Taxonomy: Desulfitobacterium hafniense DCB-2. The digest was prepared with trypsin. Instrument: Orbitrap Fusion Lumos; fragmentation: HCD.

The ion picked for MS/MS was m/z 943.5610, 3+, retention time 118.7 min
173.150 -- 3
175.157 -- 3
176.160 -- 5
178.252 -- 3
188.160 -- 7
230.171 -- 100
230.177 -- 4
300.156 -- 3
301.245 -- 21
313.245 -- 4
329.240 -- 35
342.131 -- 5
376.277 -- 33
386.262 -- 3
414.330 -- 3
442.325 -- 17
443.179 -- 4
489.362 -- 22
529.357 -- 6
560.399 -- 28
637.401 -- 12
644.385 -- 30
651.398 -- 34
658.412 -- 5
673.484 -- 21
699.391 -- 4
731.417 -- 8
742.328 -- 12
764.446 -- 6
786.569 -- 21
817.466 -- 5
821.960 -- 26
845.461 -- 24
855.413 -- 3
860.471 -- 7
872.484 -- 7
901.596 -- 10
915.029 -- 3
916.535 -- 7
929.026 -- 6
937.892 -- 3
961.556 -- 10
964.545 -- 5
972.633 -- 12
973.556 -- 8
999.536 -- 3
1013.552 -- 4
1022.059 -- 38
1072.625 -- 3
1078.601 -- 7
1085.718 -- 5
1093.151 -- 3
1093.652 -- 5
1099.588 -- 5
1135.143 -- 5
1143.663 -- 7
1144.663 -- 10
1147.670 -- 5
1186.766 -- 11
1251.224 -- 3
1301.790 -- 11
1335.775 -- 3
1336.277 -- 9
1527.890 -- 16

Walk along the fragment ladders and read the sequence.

The precursor ion (m/z 943.5610, charge 3+) has a neutral mass of 2827.661 Da.

y series | from C-terminus | start H2O + H+ (19.018):
y1 376.277: +357.259 = K(+229.16)
y2 489.362: +113.085 = L/I
y3 560.399: +71.037 = A
y4 673.484: +113.085 = L/I
y5 786.569: +113.085 = L/I
y6 901.596: +115.027 = D
y7 972.633: +71.037 = A
y8 1085.718: +113.085 = L/I
y9 1186.766: +101.048 = T
Subtracting the last y ion from MH+: 1641.90 = an unread stretch

The b series is read from the N-terminus and starts from a proton (1.007):
b1 329.240: +328.233 = V with the terminal +229.16
b2 442.325: +113.085 = L/I
b3 529.357: +87.032 = S
b4 644.385: +115.028 = D
b5 731.417: +87.032 = S
b6 845.461: +114.044 = N
b8 1301.790: +456.329 = possibly K(+229.16) + V (order not shown)
b10 1527.890: +226.100 = possibly E + P (order not shown)

From b 1527.890, y 1186.766 and the neutral mass: 115.02 = D

Result: [+229.1629]-VLSDSN[456.329][226.100]DTLADLLALK[+229.1629], incomplete where a mass is shown. Mass does not tell L from I, so L stands for either.

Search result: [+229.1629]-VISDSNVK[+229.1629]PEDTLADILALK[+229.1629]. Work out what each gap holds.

456.329 Da is VK[+229.1629], whose residues add up to 456.326.
226.100 Da is PE, whose residues add up to 226.095.
Peptide mass: 2827.652 Da (calculated).

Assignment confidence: very strong, 99%
Fragment assignments: 230.17 = intact tag | 1022.06 = b15^2 | 329.24 = b1 | 651.40 = b8^2 | 376.28 = y1 | 644.39 = b4 | 560.40 = y3 | 821.96 = b11^2 | 845.46 = b6 | 489.36 = y2 | 301.25 = a1 | 786.57 = y5 | 673.48 = y4 | 442.33 = b2 | 1527.89 = b10 | 972.63 = y7 | 1301.79 = b8 | 1186.77 = y9 | 901.60 = y6 | 731.42 = b5 | 872.48 = b12^2 | 1078.60 = b16^2 | 929.03 = b13^2 | 764.45 = b10^2 | 529.36 = b3 | 658.41 = internal-SNVK[+229.1629] | 817.47 = a6 | 342.13 = internal-PED | 1093.65 = y16^2 isotope | 1135.14 = b17^2 | 1085.72 = y8 | 964.55 = b14^2 | 443.18 = internal-PEDT | 1013.55 = b15-NH3^2 | 699.39 = internal-K[+229.1629]PED | 300.16 = internal-LAD | 1093.15 = y16^2 | 937.89 = prec-NH3^3 | 414.33 = a2